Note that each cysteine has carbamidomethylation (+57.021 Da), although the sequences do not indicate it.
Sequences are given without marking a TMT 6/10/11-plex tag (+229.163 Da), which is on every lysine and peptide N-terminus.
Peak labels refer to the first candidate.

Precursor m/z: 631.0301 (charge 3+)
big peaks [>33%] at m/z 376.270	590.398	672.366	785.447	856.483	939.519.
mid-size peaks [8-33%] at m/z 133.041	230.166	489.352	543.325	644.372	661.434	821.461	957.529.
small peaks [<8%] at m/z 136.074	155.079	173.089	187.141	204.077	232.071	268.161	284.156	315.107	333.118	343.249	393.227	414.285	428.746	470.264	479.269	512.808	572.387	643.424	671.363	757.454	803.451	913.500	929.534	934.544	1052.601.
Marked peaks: y1 +K = 376.270, y2 +L = 489.352, y3 +T = 590.398, y4 +A = 661.434, y5 +C = 821.461, y6 +L = 934.544, b1 +L = 343.249, b2 +A = 414.285, b3 +E = 543.325, b4 +Q(+0.98) = 672.366, b5 +I = 785.447, b6 +A = 856.483, b7 +T = 957.529, y3-18 = 572.387, y4-18 = 643.424, y5-18 = 803.451, b7-18 = 939.519, b8-18 = 1052.601, a4 = 644.372, a5 = 757.454, a7 = 929.534, internal AT-18 = 155.079, internal AT = 173.089, internal CA-28 = 204.077, internal CA = 232.071, internal CAT-18 = 315.107, internal CAT = 333.118, Imm-C(cam) = 133.041, intact tag = 230.166
Top candidate: LAEQ(+0.98)IATLCATLK (99%)
PTMs: deamidation on Q4
Theoretical neutral mass: 1890.0902 Da
Share of listed intensity explained: 92%
From protein: Syntaxin-binding protein 1 (Stxbp1, O08599)
Location: 172-184
Organism: Mus musculus

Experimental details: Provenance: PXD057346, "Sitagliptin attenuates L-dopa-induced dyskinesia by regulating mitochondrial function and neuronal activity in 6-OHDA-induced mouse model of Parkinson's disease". The sample analysed here came from Mus musculus. Enzyme: trypsin. For these measurements the instrument was Orbitrap Exploris 240 and fragmentation was done by HCD.